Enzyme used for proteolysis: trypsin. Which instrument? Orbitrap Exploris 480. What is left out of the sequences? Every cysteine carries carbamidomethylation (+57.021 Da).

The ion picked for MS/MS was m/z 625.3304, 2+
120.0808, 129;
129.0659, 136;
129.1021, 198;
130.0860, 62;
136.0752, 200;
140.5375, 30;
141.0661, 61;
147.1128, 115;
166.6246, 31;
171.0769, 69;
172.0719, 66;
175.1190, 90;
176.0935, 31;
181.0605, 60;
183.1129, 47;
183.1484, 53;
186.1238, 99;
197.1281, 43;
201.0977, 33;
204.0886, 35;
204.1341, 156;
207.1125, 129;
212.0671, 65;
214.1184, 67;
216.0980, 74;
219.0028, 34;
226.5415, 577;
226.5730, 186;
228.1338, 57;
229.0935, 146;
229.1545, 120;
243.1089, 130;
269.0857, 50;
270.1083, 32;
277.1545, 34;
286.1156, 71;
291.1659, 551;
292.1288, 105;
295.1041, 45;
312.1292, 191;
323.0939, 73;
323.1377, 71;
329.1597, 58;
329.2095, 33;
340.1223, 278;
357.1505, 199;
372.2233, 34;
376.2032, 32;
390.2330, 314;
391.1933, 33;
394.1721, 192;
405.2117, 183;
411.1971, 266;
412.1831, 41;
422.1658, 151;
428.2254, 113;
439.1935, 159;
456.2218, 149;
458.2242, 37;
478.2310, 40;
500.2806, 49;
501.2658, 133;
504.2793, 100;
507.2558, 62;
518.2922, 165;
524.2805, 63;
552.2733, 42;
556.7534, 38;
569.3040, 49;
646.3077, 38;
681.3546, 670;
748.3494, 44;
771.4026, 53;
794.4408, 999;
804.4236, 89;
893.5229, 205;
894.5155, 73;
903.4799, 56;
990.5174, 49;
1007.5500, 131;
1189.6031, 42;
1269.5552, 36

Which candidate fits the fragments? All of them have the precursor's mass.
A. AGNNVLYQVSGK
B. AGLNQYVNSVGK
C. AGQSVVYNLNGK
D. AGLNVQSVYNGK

Choose A, AGNNVLYQVSGK. The counts of b and y ions that match are 14 for A, 5 for B, 3 for C and 3 for D.

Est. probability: 99%
Assignments:
147.1128 → y(1)+
204.1341 → y(2)+
291.1659 → y(3)+
390.2330 → y(4)+
518.2922 → y(5)+
681.3546 → y(6)+
794.4408 → y(7)+
1007.5500 → y(9)+
504.2793 → y(9)++
129.0659 → b(2)+
243.1089 → b(3)+
357.1505 → b(4)+
456.2218 → b(5)+
569.3040 → b(6)+
129.1021 → y(1)-H2O+
130.0860 → y(1)-NH3+
186.1238 → y(2)-H2O+
372.2233 → y(4)-H2O+
500.2806 → y(5)-H2O+
501.2658 → y(5)-NH3+
990.5174 → y(9)-NH3+
340.1223 → b(4)-NH3+
439.1935 → b(5)-NH3+
552.2733 → b(6)-NH3+
428.2254 → a(5)+
172.0719 → int GN
201.0977 → int NN-CO
214.1184 → int NV
228.1338 → int QV
229.0935 → int NN
277.1545 → int LY
286.1156 → int GNN
292.1288 → int YQ
405.2117 → int LYQ
478.2310 → int YQVS
136.0752 → immonium Y